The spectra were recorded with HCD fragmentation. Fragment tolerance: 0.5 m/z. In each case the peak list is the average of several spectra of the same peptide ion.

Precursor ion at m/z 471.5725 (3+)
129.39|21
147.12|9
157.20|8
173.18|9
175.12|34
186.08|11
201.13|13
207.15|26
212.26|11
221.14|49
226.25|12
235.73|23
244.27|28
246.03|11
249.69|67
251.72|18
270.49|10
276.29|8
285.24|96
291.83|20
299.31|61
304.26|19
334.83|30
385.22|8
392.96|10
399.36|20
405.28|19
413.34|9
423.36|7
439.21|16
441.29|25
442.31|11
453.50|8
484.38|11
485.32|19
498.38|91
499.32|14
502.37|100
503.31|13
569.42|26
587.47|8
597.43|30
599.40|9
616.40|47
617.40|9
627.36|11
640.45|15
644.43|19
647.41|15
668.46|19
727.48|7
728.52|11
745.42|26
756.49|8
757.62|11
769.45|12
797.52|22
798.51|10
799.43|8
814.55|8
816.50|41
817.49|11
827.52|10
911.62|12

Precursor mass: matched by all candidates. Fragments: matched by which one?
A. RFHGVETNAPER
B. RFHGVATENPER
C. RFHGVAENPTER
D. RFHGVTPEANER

The answer is C, RFHGVAENPTER.

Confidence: 99%
Ion assignments: {"175.12": "y1", "405.28": "y3", "502.37": "y4", "251.72": "y4++", "616.40": "y5", "745.42": "y6", "816.50": "y7", "441.29": "b3", "221.14": "b3++", "498.38": "b4", "249.69": "b4++", "597.43": "b5", "299.31": "b5++", "668.46": "b6", "334.83": "b6++", "797.52": "b7", "399.36": "b7++", "911.62": "b8", "157.20": "y1-H2O", "484.38": "y4-H2O", "485.32": "y4-NH3", "599.40": "y5-NH3", "727.48": "y6-H2O", "423.36": "b3-H2O", "276.29": "a2", "413.34": "a3", "569.42": "a5", "304.26": "y2 or b2", "499.32": "b4 iso1", "503.31": "y4 iso1", "617.40": "y5 iso1", "798.51": "b7 iso1", "817.49": "y7 iso1"}